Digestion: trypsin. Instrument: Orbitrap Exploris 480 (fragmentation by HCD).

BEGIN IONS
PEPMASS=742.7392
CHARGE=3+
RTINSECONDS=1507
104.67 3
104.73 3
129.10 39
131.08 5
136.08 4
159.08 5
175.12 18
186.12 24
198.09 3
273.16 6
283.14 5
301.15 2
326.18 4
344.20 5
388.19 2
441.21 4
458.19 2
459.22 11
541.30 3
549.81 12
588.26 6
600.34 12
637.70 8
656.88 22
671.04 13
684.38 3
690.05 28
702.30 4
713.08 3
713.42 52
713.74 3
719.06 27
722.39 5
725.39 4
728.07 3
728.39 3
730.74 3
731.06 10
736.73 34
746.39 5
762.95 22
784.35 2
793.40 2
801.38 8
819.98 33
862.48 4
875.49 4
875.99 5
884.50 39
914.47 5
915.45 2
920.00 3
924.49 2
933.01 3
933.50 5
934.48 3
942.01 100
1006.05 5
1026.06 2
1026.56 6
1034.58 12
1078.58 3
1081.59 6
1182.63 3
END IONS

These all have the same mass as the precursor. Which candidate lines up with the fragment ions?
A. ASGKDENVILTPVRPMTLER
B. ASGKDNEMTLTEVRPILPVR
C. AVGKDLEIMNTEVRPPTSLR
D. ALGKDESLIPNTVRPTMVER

ASGKDENVILTPVRPMTLER, candidate A. Ion matches (b and y): 20 for A, 12 for B, 2 for C and 2 for D.

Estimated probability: 99%
Fragment annotation: a2 (131.08), b2 (159.08), y1 (175.12), int GK (186.12), b3-H2O (198.09), int SGK (273.16), int GKD (301.15), b4-H2O (326.18), b4 (344.20), int SGKD (388.19), b5-H2O (441.21), int DENV (458.19), b5 (459.22), y9-NH3++ (541.30), y9++ (549.81), b6 (588.26), y10++ (600.34), y11++ (656.88), y17+++ (671.04), y18+++ (690.05), b7 (702.30), y12++ (713.42), y19+++ (719.06), p-H2O+++ (736.73), y6 (746.39), y13++ (762.95), b8-NH3 (784.35), b8 (801.38), y14++ (819.98), y15-H2O++ (875.49), y15-NH3++ (875.99), y15++ (884.50), b9 (914.47), y16-H2O++ (933.01), y16-NH3++ (933.50), y16++ (942.01), y17++ (1006.05), y18-NH3++ (1026.06), b19++ (1026.56), y18++ (1034.58), y9-NH3 (1081.59), y10-NH3 (1182.63)